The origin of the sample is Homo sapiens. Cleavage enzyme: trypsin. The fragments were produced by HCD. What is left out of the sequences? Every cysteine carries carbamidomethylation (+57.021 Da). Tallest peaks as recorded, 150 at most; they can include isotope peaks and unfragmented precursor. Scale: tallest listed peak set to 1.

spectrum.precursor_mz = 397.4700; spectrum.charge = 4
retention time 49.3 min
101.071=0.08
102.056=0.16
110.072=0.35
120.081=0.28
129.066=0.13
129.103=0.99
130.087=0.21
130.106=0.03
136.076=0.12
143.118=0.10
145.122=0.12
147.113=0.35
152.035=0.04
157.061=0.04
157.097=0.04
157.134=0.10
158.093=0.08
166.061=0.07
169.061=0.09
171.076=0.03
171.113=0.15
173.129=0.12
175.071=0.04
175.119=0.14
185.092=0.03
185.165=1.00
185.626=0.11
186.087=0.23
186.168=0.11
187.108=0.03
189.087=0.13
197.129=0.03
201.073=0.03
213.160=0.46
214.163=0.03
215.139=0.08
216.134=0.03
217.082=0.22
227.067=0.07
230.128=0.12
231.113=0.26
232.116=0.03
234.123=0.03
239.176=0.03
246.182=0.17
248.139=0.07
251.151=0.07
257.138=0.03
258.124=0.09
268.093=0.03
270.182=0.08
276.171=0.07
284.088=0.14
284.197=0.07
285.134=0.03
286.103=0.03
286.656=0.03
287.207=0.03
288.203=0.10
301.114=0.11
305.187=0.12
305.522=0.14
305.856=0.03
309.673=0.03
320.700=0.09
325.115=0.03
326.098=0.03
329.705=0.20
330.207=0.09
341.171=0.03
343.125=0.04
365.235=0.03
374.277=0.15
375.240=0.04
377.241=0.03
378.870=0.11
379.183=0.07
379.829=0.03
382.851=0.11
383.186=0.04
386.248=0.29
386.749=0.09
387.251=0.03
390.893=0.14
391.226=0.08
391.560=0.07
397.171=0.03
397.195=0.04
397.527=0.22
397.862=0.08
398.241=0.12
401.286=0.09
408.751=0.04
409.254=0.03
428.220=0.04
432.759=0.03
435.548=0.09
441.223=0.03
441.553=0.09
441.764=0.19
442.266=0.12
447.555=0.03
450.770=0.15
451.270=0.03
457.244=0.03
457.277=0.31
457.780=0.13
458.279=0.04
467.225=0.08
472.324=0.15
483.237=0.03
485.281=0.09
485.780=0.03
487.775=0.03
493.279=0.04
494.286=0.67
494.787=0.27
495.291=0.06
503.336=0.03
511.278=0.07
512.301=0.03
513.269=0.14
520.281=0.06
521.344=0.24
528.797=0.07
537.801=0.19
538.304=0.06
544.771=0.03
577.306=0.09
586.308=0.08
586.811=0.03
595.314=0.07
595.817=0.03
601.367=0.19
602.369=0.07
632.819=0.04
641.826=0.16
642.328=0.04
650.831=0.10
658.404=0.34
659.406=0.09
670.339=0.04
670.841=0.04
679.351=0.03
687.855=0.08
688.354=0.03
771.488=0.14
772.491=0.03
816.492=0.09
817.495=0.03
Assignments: 147.113 (y1 +K); 246.182 (y2 +V); 374.277 (y3 +K); 521.344 (y4 +F); 658.404 (y5 +H); 329.705 (y5++); 771.488 (y6 +I); 386.248 (y6++); 450.770 (y7++ +E); 494.286 (y8++ +S); 537.801 (y9++ +S); 595.314 (y10++ +D); 687.855 (y12++ +GQ); 213.160 (b2 +VI); 270.182 (b3 +G); 513.269 (b5 +QD); 129.103 (y1-H2O); 130.087 (y1-NH3); 503.336 (y4-H2O); 441.764 (y7-H2O++); 485.281 (y8-H2O++); 528.797 (y9-H2O++); 586.308 (y10-H2O++); 650.831 (y11-NH3++); 185.165 (a2); 143.118 (int. IG-CO); 157.061 (int. SS-H2O); 158.093 (int. GQ-CO); 171.113 (int. IG); 175.071 (int. SS); 186.087 (int. GQ); 189.087 (int. SE-CO); 217.082 (int. SE); 251.151 (int. IH); 257.138 (int. HF-CO); 276.171 (int. FK); 285.134 (int. HF); 301.114 (int. GQD); 375.240 (int. FKV); 467.225 (int. SEIH); 512.301 (int. HFKV); 101.071 (imm. Q); 102.056 (imm. E); 110.072 (imm. H); 120.081 (imm. F); 130.106 (y1-H2O isotope); 186.168 (a2 isotope); 214.163 (b2 isotope); 330.207 (y5++ isotope); 386.749 (y6++ isotope); 387.251 (y6++ 2nd isotope); 442.266 (y7-H2O++ isotope); 451.270 (y7++ isotope); 485.780 (y8-H2O++ isotope); 494.787 (y8++ isotope); 495.291 (y8++ 2nd isotope); 538.304 (y9++ isotope); 586.811 (y10-H2O++ isotope); 595.817 (y10++ isotope); 659.406 (y5 isotope); 688.354 (y12++ isotope); 772.491 (y6 isotope)
Proposed peptides:
  VIGQDSSEIHFKVK	confident, 99%
Chemical formula: C71H115N19O22; Theoretical neutral mass: 1585.8464 Da; Measured neutral mass: 1585.851 Da; Stretches of unproven order: V1-I2